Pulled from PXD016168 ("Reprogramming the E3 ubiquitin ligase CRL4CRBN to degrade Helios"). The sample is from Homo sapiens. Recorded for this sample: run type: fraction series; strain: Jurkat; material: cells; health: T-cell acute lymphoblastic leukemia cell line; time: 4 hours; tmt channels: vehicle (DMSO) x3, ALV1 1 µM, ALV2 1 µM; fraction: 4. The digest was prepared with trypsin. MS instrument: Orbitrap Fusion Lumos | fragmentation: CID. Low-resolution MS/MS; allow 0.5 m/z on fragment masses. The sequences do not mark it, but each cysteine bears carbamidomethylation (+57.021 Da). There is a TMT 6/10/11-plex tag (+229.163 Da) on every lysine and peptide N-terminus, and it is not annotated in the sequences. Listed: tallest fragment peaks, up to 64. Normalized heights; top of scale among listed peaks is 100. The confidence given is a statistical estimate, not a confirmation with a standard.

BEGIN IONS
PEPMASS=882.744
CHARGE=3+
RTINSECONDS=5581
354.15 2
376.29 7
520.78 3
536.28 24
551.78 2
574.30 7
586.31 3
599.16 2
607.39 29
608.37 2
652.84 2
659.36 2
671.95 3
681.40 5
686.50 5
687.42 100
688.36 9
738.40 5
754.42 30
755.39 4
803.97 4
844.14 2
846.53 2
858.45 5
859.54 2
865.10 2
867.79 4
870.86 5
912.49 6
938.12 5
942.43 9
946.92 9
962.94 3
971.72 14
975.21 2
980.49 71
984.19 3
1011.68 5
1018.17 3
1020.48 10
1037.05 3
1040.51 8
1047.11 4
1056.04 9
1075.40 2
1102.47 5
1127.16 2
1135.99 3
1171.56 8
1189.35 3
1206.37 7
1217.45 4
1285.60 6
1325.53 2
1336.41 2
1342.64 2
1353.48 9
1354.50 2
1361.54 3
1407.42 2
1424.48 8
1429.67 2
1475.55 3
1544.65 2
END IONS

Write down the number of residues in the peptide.
19 amino acid residues.

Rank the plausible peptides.
SQEIPQQMNGSDCGMFACK (confidence 0.99)

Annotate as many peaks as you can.
y1: 376.29
y2: 536.28
y7(2+): 551.78
b3: 574.30
y3: 607.39
y3 13C: 608.37
y9(2+): 652.84
b10(2+): 671.95
y10(2+): 681.40
b4: 687.42
b4 13C: 688.36
y11(2+): 738.40
y4: 754.42
y4 13C: 755.39
y12(2+): 803.97
y13(2+): 867.79
b6: 912.49
y6: 942.43
b15(2+): 946.92
y15-H2O(2+) or y15-NH3(2+): 971.72
y15(2+): 980.49
b16(2+): 1020.48
y16(2+): 1037.05
b7: 1040.51
b17-H2O(2+): 1047.11
b17(2+): 1056.04
y7: 1102.47
b18(2+): 1135.99
b8: 1171.56
y8: 1217.45
b9: 1285.60
b10: 1342.64
y10: 1361.54
b11: 1429.67
y11: 1475.55
b12: 1544.65

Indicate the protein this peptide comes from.
Sentrin-specific protease 1 (SENP1, Q9P0U3), residues 591 to 609.